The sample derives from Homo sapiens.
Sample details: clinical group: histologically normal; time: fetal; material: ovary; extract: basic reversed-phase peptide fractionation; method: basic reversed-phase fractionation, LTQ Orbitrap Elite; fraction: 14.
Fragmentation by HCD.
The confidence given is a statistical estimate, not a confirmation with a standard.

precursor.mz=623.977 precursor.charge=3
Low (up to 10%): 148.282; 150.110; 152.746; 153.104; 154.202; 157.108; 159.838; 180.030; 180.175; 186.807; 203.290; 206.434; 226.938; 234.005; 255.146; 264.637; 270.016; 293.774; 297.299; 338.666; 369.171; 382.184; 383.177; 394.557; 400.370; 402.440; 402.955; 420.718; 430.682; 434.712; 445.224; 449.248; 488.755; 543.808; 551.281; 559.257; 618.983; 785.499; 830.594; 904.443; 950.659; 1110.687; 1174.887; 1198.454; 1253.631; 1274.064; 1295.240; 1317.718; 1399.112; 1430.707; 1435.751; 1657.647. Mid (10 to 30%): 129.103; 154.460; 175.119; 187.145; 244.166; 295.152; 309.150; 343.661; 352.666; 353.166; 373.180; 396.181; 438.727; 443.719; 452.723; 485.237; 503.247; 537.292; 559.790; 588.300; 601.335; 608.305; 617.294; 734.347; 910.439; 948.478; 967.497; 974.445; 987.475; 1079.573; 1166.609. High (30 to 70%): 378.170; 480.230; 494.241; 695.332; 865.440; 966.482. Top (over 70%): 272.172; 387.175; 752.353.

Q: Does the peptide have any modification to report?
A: No reportable modification.

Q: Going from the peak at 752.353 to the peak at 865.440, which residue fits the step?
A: The spacing of 113.087 matches leucine or isoleucine (L/I), whose residue mass is 113.084.

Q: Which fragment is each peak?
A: [(175.119, "y(1) +R"), (551.281, "y(5)"), (608.305, "y(6) +G"), (695.332, "y(7) +S"), (752.353, "y(8) +G"), (865.440, "y(9) +L"), (966.482, "y(10) +T"), (1079.573, "y(11) +L"), (1166.609, "y(12) +S"), (1253.631, "y(13) +S"), (480.230, "b(4)"), (617.294, "b(5) +H"), (309.150, "b(5)++"), (352.666, "b(6)++ +S"), (396.181, "b(7)++ +S"), (904.443, "b(8) +L"), (452.723, "b(8)++"), (503.247, "b(9)++ +T"), (559.790, "b(10)++ +L"), (588.300, "b(11)++ +G"), (157.108, "y(1)-H2O"), (734.347, "y(8)-H2O"), (948.478, "y(10)-H2O"), (343.661, "b(6)-H2O++"), (387.175, "b(7)-H2O++"), (443.719, "b(8)-H2O++"), (987.475, "b(9)-H2O"), (494.241, "b(9)-H2O++")]

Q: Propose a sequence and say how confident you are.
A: RHADHSSLTLGSGSSTTR
ID confidence: near certain
Lower-ranked matches: n/a

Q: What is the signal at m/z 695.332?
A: m/z 695.332 is labelled y(7), which refers to the last 7 residues (SGSSTTR), charge 1+.

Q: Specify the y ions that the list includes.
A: y1, y5, y6, y7, y8, y9, y10, y11, y12 and y13.